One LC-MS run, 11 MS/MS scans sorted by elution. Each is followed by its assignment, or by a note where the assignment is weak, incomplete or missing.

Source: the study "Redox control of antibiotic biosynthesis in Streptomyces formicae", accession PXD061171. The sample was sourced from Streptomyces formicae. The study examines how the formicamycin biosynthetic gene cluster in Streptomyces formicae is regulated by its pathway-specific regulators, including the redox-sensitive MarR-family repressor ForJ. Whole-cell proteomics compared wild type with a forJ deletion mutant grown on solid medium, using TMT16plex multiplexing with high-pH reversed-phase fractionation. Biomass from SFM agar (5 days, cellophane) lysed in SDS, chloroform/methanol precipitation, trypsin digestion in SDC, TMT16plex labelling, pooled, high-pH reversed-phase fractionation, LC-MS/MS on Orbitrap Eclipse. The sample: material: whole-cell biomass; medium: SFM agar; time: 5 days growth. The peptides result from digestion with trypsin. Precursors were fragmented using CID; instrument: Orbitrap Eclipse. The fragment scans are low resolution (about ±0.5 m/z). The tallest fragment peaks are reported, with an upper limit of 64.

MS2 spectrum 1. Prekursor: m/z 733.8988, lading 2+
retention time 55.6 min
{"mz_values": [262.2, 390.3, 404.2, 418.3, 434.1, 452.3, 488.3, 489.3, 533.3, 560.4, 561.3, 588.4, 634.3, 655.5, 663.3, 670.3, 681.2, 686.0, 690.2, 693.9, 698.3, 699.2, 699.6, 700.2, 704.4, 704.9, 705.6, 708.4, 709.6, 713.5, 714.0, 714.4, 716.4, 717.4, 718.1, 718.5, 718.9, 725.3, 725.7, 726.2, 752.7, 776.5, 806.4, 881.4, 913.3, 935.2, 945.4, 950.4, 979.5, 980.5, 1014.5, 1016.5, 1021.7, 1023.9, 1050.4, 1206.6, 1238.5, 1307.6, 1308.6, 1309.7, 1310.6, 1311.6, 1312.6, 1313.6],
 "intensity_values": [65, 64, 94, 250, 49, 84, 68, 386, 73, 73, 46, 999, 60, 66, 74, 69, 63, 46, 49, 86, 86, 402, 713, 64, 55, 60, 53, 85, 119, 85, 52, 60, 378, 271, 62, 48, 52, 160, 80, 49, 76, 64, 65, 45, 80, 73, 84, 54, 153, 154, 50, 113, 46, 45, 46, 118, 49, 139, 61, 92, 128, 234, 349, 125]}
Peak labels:
y2	262.2
b1	452.3
y4	488.3
b4-H2O	663.3
y6-NH3	698.3
b7	979.5
ID: [TMTpro]-FASAAQVPESR
Probability correct: 45%
Lower-ranked matches: other - 55%
Observed mass: 1465.783 Da

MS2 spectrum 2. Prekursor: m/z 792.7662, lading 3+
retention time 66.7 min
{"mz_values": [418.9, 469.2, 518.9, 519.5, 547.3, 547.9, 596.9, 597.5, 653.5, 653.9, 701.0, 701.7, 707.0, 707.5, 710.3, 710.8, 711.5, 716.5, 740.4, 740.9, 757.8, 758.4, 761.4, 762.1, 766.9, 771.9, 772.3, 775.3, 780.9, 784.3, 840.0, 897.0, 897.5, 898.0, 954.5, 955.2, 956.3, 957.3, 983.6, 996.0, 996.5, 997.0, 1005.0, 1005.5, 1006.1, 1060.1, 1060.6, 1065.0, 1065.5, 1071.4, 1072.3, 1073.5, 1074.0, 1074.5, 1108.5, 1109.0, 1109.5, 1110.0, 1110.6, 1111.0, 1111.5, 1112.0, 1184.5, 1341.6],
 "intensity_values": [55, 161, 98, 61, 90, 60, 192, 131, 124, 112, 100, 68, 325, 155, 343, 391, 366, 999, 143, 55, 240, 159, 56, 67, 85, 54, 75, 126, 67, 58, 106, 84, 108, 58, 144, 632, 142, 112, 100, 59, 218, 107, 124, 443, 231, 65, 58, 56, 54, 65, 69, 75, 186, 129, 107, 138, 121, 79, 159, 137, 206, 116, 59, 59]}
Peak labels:
b2++	418.9
y4	469.2
b4++	518.9
b5++	547.3
b6++	596.9
b7++	653.5
b8++	710.8
b15+++	716.5
b9++	761.4
b12++	897.5
b13++	954.5
b14++	1005.5
y10	1071.4
b15++	1074.0
y11	1184.5
ID: [TMTpro]-K[TMTpro]VTVGVIDTGVDDTHPD
Probability correct: 99%
Lower-ranked matches: -
Theoretical neutral mass: 2375.2829 Da
Explained intensity: 33%
Observed mass: 2375.277 Da
Peptide ends: one end was not made by the enzyme

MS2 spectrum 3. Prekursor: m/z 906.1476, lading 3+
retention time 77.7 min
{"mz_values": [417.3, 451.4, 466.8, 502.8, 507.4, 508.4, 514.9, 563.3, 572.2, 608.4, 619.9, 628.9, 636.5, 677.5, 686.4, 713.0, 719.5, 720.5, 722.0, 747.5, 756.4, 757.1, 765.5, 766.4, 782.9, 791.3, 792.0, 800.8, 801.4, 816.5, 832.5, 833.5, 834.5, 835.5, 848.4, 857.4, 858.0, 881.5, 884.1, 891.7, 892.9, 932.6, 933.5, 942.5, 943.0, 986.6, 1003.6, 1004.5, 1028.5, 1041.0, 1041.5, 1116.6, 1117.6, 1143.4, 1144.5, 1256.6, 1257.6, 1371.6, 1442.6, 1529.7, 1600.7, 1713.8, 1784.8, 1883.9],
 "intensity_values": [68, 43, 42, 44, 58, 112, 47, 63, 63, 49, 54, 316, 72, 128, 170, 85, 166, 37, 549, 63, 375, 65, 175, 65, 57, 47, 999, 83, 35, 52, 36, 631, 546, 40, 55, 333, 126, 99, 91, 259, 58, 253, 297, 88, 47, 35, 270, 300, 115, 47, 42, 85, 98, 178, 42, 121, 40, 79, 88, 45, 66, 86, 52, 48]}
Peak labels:
y5++	417.3
y1	451.4
y6++	466.8
b2	507.4
y2	508.4
b3	608.4
b9++ or y10-H2O++	628.9
y3	636.5
b10-H2O++	677.5
b10++	686.4
b11-H2O++	713.0
y4	719.5
y4 isotope	720.5
b11++	722.0
b12-H2O++	756.4
b12++	765.5
b5	766.4
b13-H2O++	792.0
b13++	800.8
y5-NH3	816.5
y5	833.5
b14-H2O++	848.4
b14++	857.4
b6	881.5
b15-H2O++	884.1
y6	932.6
b16-H2O++	933.5
b16++	942.5
y7-NH3	986.6
y7	1003.6
b7	1028.5
b18++	1041.0
y8	1116.6
b8	1143.4
b8 isotope	1144.5
b9	1256.6
b9 isotope	1257.6
b10	1371.6
b11	1442.6
b12	1529.7
b13	1600.7
b14	1713.8
b15	1784.8
b16	1883.9
ID: [TMTpro]-TTTGTDFDLDASAIAVNT[Dehydrated]QGK[TMTpro]
Probability correct: 90%
Lower-ranked matches: -
Theoretical neutral mass: 2715.4212 Da
Explained intensity: 77%
Observed mass: 2715.421 Da

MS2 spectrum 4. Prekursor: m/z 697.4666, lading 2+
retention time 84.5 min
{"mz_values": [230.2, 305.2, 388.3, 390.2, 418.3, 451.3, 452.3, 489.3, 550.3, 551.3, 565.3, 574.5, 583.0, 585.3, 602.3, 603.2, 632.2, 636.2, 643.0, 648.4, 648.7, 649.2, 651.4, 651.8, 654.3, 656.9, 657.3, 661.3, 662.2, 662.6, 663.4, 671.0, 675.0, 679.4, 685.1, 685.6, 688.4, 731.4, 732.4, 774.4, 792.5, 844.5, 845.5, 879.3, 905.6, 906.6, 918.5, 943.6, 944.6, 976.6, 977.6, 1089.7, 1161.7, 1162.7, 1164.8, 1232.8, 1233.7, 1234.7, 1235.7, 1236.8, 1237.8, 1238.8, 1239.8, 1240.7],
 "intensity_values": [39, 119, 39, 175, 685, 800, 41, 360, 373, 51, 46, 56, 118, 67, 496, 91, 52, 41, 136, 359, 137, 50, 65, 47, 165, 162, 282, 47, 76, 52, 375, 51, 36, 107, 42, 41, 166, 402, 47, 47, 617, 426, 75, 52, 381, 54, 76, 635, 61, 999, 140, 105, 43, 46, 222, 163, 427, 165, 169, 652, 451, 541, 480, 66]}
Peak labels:
a1	390.2
b1	418.3
y1	451.3
y1 isotope	452.3
b2	489.3
y2	550.3
y2 isotope	551.3
a3	574.5
b3	602.3
b3 isotope	603.2
y3	663.4
precursor-H2O++	688.4
b4	731.4
b4 isotope	732.4
y4-H2O	774.4
y4	792.5
b5	844.5
b5 isotope	845.5
y5	905.6
y5 isotope	906.6
b6	943.6
b6 isotope	944.6
y6	976.6
y6 isotope	977.6
ID: [TMTpro]-IAIELVK[TMTpro]
Probability correct: 99%
Lower-ranked matches: -
Theoretical neutral mass: 1392.9201 Da
Explained intensity: 56%
Observed mass: 1392.919 Da
Peptide ends: one end was not made by the enzyme

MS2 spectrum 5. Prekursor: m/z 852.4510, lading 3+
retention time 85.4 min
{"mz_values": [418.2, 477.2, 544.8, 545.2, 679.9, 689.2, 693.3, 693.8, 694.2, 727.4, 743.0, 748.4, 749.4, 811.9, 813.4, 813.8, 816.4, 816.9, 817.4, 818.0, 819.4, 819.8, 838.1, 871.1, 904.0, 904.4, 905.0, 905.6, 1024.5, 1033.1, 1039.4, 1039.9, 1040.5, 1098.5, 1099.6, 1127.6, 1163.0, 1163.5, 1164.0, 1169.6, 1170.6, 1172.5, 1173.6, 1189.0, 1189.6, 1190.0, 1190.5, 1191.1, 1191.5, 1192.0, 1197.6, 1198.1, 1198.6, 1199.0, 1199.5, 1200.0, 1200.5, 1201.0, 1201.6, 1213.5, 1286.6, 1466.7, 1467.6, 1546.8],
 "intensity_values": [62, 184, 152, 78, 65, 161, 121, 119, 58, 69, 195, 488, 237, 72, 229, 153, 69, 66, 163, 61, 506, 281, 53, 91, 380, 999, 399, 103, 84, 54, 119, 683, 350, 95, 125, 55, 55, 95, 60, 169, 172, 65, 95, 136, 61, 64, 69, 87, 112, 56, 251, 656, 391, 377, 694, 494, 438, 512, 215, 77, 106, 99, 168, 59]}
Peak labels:
b2	477.2
b8++	544.8
b11++	693.3
b5	748.4
b5 isotope	749.4
y14++	811.9
b20+++	813.4
b6	819.4
y16++	904.4
y19++	1039.9
y9	1098.5
y10	1169.6
y13	1466.7
ID: [TMTpro]-GDGVDALRPAEAPWPARPFEV with an M+1 precursor
Probability correct: 80%
Lower-ranked matches: other - 20%
Observed mass: 2554.331 Da (M+1 peak)

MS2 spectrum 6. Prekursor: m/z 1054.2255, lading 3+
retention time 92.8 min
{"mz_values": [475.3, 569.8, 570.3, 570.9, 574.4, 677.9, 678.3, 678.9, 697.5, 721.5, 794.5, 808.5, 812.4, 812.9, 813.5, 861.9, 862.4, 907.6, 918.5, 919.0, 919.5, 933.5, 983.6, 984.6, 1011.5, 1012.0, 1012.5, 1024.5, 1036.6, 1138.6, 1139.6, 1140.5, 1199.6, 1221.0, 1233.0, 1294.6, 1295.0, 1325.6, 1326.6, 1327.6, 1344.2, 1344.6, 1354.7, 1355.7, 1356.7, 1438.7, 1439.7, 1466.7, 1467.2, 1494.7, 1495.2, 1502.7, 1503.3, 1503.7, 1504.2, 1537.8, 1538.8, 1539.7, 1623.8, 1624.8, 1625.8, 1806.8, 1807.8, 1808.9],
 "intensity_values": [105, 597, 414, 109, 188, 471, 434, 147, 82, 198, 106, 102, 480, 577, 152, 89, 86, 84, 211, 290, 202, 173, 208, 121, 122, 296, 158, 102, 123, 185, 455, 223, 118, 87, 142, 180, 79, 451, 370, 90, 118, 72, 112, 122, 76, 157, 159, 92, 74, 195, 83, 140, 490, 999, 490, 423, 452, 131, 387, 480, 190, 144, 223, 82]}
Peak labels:
b2	475.3
y7++	569.8
b3	574.4
y9++	677.9
y3	697.5
b4	721.5
y4-H2O	794.5
b5	808.5
y12++	812.9
y13++	861.9
y14++	919.0
y16++	1011.5
b17++	1012.5
b7	1024.5
y7	1138.6
b8	1139.6
b8 isotope	1140.5
y20++	1221.0
b21++	1233.0
y21++	1294.6
b10	1325.6
b10 isotope	1326.6
y22++	1344.2
y9	1354.7
b23++	1355.7
b11	1438.7
b11 isotope	1439.7
b12	1537.8
b12 isotope	1538.8
y12	1623.8
y12 isotope	1624.8
b15	1806.8
ID: [TMTpro]-GIVFSSEDADIVPGDTN[Deamidated]GLRDVFK[TMTpro]
Probability correct: 98%
Lower-ranked matches: -
Theoretical neutral mass: 3159.6585 Da
Explained intensity: 53%
Observed mass: 3159.655 Da

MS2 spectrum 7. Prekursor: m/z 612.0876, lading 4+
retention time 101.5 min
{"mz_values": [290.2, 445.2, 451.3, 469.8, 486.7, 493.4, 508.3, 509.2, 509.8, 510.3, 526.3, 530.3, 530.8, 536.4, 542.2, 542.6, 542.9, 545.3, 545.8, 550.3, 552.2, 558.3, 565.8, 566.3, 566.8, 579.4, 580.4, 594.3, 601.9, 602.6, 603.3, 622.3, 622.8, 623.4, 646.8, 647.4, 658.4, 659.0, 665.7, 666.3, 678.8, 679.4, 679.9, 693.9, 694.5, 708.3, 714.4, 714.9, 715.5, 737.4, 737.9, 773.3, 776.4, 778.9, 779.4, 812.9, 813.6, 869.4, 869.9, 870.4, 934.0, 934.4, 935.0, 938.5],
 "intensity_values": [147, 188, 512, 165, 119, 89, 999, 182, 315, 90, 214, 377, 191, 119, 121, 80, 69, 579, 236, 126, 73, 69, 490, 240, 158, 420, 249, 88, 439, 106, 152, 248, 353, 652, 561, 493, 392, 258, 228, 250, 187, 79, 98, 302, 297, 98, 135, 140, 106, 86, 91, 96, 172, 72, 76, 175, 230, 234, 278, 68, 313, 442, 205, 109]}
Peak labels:
y3++	290.2
y1	451.3
b2	493.4
y2	508.3
y2 isotope	509.2
y7++	530.3
y8++	565.8
y3	579.4
b9++	601.9
y9++	622.8
b10++	658.4
y10++	678.8
b11++	693.9
y4	708.3
y11++	714.9
b12++	737.4
b5	776.4
y12++	779.4
b13++	812.9
b14++	869.4
b15++	934.4
ID: [TMTpro]-TSPADLEALLASEIEAGK[TMTpro] and a sodium ion in place of a proton (+21.982 Da), position not fixed by the fragments
Probability correct: 90%
Lower-ranked matches: -
Observed mass: 2444.321 Da

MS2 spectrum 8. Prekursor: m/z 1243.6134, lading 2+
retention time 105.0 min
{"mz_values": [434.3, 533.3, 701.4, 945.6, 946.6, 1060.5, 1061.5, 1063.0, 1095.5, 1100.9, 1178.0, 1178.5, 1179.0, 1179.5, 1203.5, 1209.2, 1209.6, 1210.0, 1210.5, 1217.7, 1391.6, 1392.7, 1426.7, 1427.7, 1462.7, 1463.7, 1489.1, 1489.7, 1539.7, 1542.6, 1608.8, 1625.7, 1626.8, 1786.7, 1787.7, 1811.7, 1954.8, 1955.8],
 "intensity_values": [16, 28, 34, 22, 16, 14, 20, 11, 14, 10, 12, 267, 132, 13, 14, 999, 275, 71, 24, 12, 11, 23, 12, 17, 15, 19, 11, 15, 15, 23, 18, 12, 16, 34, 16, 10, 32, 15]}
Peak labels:
b1	434.3
b2	533.3
b4	701.4
b6	945.6
b6 isotope	946.6
b11	1462.7
ID: [TMTpro]-EVPAPFDPAYAYDAGSWNVL
Probability correct: 90%
Lower-ranked matches: -
Theoretical neutral mass: 2485.2126 Da
Explained intensity: 6%
Observed mass: 2485.212 Da
Peptide ends: one end was not made by the enzyme

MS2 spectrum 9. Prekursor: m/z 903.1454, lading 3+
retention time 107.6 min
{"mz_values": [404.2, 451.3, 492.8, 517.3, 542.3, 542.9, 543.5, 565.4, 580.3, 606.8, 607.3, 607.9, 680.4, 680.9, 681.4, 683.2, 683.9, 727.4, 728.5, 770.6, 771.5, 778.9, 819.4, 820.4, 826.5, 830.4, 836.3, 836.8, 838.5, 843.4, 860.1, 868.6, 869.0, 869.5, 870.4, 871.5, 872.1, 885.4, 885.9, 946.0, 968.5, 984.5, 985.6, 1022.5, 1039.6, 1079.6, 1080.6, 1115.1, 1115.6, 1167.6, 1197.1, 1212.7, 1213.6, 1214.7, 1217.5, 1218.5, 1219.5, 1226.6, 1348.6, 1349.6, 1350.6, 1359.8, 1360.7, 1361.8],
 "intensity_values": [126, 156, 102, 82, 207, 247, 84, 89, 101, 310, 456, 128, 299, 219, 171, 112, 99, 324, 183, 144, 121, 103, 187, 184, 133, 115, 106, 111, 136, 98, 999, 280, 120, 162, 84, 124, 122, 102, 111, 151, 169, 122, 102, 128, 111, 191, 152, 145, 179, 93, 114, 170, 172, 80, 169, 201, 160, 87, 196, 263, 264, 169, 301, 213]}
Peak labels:
b1	404.2
b2	517.3
b9++	607.3
b5	770.6
y7	819.4
b14++	871.5
b7	984.5
b9	1212.7
y12	1348.6
b10	1359.8
ID: [TMTpro]-VIGPVVDVEFPVDAM[Oxidation]PEIYNAL
Probability correct: 90%
Lower-ranked matches: -
Theoretical neutral mass: 2706.4151 Da
Explained intensity: 16%
Observed mass: 2706.414 Da
Peptide ends: one end was not made by the enzyme

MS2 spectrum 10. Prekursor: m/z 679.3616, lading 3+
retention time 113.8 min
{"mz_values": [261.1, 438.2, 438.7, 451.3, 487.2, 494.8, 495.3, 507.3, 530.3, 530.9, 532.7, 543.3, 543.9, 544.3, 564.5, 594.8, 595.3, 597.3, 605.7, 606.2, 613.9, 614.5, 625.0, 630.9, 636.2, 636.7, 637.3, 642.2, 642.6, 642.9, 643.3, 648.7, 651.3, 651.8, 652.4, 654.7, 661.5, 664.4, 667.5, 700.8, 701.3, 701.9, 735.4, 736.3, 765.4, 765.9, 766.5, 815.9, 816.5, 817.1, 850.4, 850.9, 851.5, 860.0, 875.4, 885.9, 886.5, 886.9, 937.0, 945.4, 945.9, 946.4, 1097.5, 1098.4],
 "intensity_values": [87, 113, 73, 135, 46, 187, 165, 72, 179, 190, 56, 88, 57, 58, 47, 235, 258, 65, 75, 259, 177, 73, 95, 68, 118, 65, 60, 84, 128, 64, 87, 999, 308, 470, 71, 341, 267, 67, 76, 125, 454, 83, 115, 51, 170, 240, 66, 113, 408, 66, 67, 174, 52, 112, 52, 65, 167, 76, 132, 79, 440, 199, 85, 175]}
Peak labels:
b9++	594.8
a3	606.2
y7	636.2
b10-H2O++	642.6
b10++	651.8
b11++	701.3
y8	735.4
y8 isotope	736.3
b12++	765.9
b13++	815.9
b14-H2O++	850.4
b14++	860.0
b6	875.4
b16++	945.9
ID: [TMTpro]-DDVAAVLAELVETSATAG
Probability correct: 60%
Lower-ranked matches: other - 40%
Observed mass: 2035.063 Da

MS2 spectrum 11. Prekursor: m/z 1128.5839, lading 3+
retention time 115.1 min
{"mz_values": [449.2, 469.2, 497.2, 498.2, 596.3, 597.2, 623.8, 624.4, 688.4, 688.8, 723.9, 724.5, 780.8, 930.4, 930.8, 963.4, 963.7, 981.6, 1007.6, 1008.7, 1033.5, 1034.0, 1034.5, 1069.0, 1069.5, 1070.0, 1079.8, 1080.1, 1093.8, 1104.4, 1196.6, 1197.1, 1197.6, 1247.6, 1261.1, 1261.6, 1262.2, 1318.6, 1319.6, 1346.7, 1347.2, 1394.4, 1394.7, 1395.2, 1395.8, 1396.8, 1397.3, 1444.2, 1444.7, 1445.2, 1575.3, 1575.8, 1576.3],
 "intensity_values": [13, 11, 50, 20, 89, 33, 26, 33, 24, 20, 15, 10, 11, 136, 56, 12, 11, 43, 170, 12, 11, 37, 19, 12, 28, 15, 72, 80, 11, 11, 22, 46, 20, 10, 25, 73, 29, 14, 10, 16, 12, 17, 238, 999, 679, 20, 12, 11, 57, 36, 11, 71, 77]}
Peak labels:
b4	497.2
b4 isotope	498.2
b5	596.3
b5 isotope	597.2
y9++	623.8
y10++	688.4
y24+++	930.4
y28+++	1079.8
y20++	1196.6
y21++	1261.1
y24++	1395.2
y27++	1575.8
ID: M[Oxidation]SDFVPGLEGVVAFETEIAEPDK[TMTpro]EGGALR
Probability correct: 90%
Lower-ranked matches: -
Theoretical neutral mass: 3382.6927 Da
Explained intensity: 44%
Observed mass: 3382.730 Da